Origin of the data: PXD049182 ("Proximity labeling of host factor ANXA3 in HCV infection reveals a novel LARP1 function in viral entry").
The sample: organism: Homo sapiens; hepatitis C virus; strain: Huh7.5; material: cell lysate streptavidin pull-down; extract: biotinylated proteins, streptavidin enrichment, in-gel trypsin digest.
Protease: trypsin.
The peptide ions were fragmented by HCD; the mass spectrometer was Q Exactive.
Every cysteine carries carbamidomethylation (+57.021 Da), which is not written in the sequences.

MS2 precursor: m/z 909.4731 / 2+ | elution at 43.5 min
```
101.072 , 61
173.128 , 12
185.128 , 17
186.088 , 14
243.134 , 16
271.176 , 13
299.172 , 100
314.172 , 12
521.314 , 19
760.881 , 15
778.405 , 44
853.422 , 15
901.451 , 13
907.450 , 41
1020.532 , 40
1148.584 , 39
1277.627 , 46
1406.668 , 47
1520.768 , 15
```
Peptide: IGQLEEQLEQEAK[Label:13C(6)15N(2)]ER[Label:13C(6)15N(4)]
Chance of being right: 99%
Mods: a heavy SILAC label on K13 and a heavy SILAC label on R15
Chemical formula: C63[13C]12H126N16[15N]6O29
Mass error: +1.7 ppm
Explained intensity: 72%
Precursor neutral mass: 1816.932 Da
Order not shown by the fragments: I1-Q3, Q10-E11, A12-K13
Peaks accounted for: b3 299.172, y11 1406.668, y10 1277.627, y6 778.405, y7 907.450, y8 1020.532, y9 1148.584, y4 521.314, y1 185.128, a3 271.176, y2 314.172